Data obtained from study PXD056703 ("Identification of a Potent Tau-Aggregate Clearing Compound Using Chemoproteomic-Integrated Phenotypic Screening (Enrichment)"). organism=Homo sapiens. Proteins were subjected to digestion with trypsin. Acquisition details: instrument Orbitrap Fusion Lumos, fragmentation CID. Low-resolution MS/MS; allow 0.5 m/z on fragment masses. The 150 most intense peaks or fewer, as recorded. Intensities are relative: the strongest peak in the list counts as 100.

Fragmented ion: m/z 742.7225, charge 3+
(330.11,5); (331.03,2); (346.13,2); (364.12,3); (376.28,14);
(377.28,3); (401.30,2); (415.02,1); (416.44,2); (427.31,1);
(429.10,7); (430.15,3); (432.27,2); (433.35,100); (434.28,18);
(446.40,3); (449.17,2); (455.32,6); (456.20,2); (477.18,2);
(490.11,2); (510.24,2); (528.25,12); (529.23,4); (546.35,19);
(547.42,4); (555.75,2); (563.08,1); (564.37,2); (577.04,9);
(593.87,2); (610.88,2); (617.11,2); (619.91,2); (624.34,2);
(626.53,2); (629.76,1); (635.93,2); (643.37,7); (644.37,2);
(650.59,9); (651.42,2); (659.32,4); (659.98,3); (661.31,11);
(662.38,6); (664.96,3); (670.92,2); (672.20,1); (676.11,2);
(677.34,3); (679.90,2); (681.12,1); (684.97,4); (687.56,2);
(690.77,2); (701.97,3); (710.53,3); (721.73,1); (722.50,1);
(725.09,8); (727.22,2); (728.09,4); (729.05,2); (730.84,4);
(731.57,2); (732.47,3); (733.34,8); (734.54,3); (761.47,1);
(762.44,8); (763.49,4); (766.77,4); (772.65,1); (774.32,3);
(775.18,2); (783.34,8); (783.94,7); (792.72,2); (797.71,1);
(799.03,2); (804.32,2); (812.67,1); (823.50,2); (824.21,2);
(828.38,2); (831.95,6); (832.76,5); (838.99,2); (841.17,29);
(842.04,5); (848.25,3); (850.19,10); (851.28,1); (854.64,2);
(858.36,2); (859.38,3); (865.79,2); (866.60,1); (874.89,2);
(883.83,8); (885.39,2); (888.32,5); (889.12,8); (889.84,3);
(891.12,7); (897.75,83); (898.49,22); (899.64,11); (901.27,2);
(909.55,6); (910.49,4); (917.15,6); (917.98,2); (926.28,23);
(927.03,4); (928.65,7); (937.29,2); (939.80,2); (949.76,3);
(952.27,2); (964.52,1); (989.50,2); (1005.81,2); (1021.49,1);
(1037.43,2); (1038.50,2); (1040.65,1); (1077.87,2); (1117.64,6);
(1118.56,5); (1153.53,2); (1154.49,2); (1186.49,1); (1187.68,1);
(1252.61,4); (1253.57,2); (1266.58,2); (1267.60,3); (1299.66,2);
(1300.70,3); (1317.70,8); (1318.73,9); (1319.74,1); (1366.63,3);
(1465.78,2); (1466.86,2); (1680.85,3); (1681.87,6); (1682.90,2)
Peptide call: SELVVDSQMQSIFTDIGK(+229.16)
P(correct): 0.99
Molecular formula: C94[13C]4H161N22[15N]O33S | Calculated monoisotopic mass: 2225.1452 Da | Share of listed intensity explained: 54% | Bonds covered: 12 of 17 | Protein match: Nuclear pore complex protein Nup160 (NUP160, Q12769) | Location: 175-192 | Taxon: Homo sapiens | Neutral mass: 2225.146 Da | Order not fixed by the main ion series: S1-L3, D6-Q8, S11-I12
Matched peaks:
y1	376.28
y2	433.35
y3	546.35
y4	661.31
y5	762.44
y6	909.55
y10²⁺	684.97
y13²⁺	850.19
b3	330.11
b4	429.10
b5	528.25
b8	858.36
b9	989.50
b10	1117.64
b12	1317.70
b12²⁺	659.32
b14²⁺	783.34
b16²⁺	897.75
b17²⁺	926.28
b5-H2O	510.24
b12-H2O²⁺	650.59
b15²⁺ or y13-H2O²⁺	841.17
y1+i	377.28
y2+i	434.28
b5+i	529.23
y3+i	547.42
y4+i	662.38
y5+i	763.49
y6+i	910.49
b10+i	1118.56